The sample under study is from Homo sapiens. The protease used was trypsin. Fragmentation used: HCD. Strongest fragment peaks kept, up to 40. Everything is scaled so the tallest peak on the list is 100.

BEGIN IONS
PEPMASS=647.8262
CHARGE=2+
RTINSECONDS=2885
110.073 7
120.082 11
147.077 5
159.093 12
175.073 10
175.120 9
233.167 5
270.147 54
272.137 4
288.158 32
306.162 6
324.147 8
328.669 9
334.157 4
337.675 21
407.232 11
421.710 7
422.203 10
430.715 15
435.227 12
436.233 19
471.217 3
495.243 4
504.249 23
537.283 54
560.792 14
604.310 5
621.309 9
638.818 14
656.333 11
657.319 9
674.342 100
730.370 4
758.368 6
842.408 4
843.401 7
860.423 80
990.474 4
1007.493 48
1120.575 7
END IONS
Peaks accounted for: 175.120 (y1), 436.233 (y3), 537.283 (y4), 674.342 (y5), 337.675 (y5^2), 860.423 (y6), 430.715 (y6^2), 1007.493 (y7), 504.249 (y7^2), 1120.575 (y8), 560.792 (y8^2), 604.310 (y9^2), 175.073 (b2), 288.158 (b3), 435.227 (b4), 621.309 (b5), 758.368 (b6), 272.137 (y2-NH3), 656.333 (y5-H2O), 657.319 (y5-NH3), 328.669 (y5-H2O^2), 842.408 (y6-H2O), 843.401 (y6-NH3), 421.710 (y6-H2O^2), 422.203 (y6-NH3^2), 990.474 (y7-NH3), 495.243 (y7-H2O^2), 270.147 (b3-H2O), 147.077 (a2), 407.232 (a4), 730.370 (a6), 638.818 (precursor-H2O^2), 306.162 (internal FW-CO), 324.147 (internal WH), 334.157 (internal FW), 471.217 (internal FWH), 110.073 (imm H), 120.082 (imm F), 159.093 (imm W)
Proposed sequence: SSLFWHTFNR (confidence 0.99)
Mods: none | Calculated mass: 1293.6255 Da | Precursor error: +9.6 ppm | Matched intensity: 99% | Protein's organism: Homo sapiens | Measured neutral mass: 1293.638 Da | Residues the ladder does not order: F8-N9